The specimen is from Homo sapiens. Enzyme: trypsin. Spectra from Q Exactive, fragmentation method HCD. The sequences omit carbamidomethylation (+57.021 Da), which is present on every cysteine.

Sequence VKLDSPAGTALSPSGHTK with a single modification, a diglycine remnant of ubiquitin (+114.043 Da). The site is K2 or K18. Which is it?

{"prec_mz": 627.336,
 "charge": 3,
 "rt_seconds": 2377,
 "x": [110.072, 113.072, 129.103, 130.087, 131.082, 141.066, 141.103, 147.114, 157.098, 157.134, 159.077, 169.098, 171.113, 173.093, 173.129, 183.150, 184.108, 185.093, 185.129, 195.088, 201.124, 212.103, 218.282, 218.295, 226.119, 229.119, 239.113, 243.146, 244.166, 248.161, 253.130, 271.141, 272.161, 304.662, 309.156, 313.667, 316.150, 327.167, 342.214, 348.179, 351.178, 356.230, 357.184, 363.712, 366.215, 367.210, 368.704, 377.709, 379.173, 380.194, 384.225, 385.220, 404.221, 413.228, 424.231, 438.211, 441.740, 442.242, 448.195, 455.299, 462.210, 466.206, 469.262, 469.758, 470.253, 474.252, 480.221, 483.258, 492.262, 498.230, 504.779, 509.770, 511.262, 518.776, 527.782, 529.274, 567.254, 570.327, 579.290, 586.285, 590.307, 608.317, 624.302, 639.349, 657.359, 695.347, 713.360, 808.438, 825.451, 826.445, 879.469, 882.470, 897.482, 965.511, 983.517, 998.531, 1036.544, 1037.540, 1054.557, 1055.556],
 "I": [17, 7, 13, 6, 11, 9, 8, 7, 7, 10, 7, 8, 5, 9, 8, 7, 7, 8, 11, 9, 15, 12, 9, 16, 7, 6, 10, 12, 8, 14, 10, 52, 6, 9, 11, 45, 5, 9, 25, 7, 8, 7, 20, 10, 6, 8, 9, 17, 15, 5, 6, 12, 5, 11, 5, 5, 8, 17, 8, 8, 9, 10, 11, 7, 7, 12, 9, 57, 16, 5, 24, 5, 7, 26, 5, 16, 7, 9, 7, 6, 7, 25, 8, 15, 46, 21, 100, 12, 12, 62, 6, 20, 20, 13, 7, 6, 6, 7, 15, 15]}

Evidence: b5 at 657.359, y7 at 713.360 and y8 at 826.445. Fits K2. Does not fit K18. Localized to K2: VK(gg)LDSPAGTALSPSGHTK.

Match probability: 98%
Annotated peaks:
m/z 110.07: imm(H)
m/z 129.10: y1-H2O
m/z 130.09: y1-NH3
m/z 131.08: int GT-CO
m/z 141.07: int GT-H2O
m/z 141.10: int PA-CO
m/z 147.11: y1
m/z 157.10: int SP-CO
m/z 157.13: int AL-CO
m/z 159.08: int GT
m/z 169.10: int PA
m/z 173.09: int TA
m/z 173.13: int LS-CO
m/z 184.11: y3-H2O^2
m/z 185.09: int SP
m/z 185.13: int AL
m/z 195.09: int GH
m/z 201.12: int LS
m/z 226.12: int PAG
m/z 229.12: int LD
m/z 239.11: int HT
m/z 248.16: y2
m/z 272.16: int ALS
m/z 304.66: y6-H2O^2
m/z 313.67: y6^2
m/z 316.15: int LDS
m/z 327.17: int PAGT
m/z 342.21: b2
m/z 348.18: y7-H2O^2
m/z 356.23: int K(gg)L
m/z 357.18: y7^2
m/z 367.21: y3-H2O
m/z 368.70: b6-H2O^2
m/z 377.71: b6^2
m/z 379.17: int PSGH
m/z 385.22: y3
m/z 404.22: b7-H2O^2
m/z 413.23: b7^2
m/z 424.23: y4-H2O
m/z 441.74: b8^2
m/z 442.24: y4
m/z 455.30: b3
m/z 480.22: int PSGHT
m/z 483.26: b9-H2O^2
m/z 492.26: b9^2
m/z 511.26: y5-H2O
m/z 518.78: b10-H2O^2
m/z 527.78: b10^2
m/z 529.27: y5
m/z 570.33: b4
m/z 608.32: y6-H2O
m/z 639.35: b5-H2O
m/z 657.36: b5
m/z 695.35: y7-H2O
m/z 713.36: y7
m/z 808.44: y8-H2O
m/z 825.45: b7
m/z 826.45: y8
m/z 879.47: y9-H2O
m/z 882.47: b8
m/z 897.48: y9
m/z 965.51: b9-H2O
m/z 983.52: b9
m/z 998.53: y10
m/z 1036.54: b10-H2O
m/z 1037.54: b10-H2O M+1
m/z 1054.56: b10
m/z 1055.56: y11